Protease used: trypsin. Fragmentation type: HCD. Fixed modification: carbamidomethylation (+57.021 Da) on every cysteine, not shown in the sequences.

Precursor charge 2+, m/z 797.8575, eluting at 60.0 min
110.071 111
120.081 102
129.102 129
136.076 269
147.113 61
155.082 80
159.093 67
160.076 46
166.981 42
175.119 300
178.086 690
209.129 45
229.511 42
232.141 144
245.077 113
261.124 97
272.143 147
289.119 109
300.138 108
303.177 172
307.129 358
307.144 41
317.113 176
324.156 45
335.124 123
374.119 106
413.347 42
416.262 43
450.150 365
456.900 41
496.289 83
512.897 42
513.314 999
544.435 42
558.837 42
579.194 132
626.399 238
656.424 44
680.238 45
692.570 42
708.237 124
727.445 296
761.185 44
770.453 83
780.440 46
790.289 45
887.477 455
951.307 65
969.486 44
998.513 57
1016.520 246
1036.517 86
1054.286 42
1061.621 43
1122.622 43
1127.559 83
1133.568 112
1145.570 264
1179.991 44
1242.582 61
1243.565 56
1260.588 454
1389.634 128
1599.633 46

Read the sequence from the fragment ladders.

The precursor at m/z 797.8575 with charge 2+ has a neutral mass of 1593.700 Da.

y ladder (C-terminus first), start = water + proton (19.018):
y1 175.119: +156.101 = R
y2 232.141: +57.022 = G
y3 303.177: +71.036 = A
y4 416.262: +113.085 = L/I
y5 513.314: +97.052 = P
y6 626.399: +113.085 = L/I
y7 727.445: +101.046 = T
y8 887.477: +160.032 = C(+57.02)
y9 1016.520: +129.043 = E
y10 1145.570: +129.050 = E
y11 1260.588: +115.018 = D
y12 1389.634: +129.046 = E
Final y -> MH+: 205.07 = Y with the terminal +42.01

b series | from N-terminus | start H+ (1.007):
b(n) 335.124: +334.117 = a stretch of undetermined residues
b(n) 450.150: +115.026 = D
b(n) 579.194: +129.044 = E
b(n) 708.237: +129.043 = E

Assigned peptide (+42.01)-YEDEECTLPIAGR, theoretical mass 1593.698 Da. The steps do not tell L from I, so the letters chosen there are not shown by the ladders.

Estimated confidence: 0.99
Assigned peaks:
136.076	imm(Y)
175.119	y1
178.086	a1
232.141	y2
245.077	internal ED
303.177	y3
307.129	a2
317.113	b2-H2O
335.124	b2
374.119	internal EDE
416.262	y4
450.150	b3
496.289	y5-NH3
513.314	y5
579.194	b4
626.399	y6
680.238	a5
708.237	b5
727.445	y7
887.477	y8
951.307	b7-H2O
998.513	y9-H2O
1016.520	y9
1127.559	y10-H2O
1145.570	y10
1242.582	y11-H2O
1243.565	y11-NH3
1260.588	y11
1389.634	y12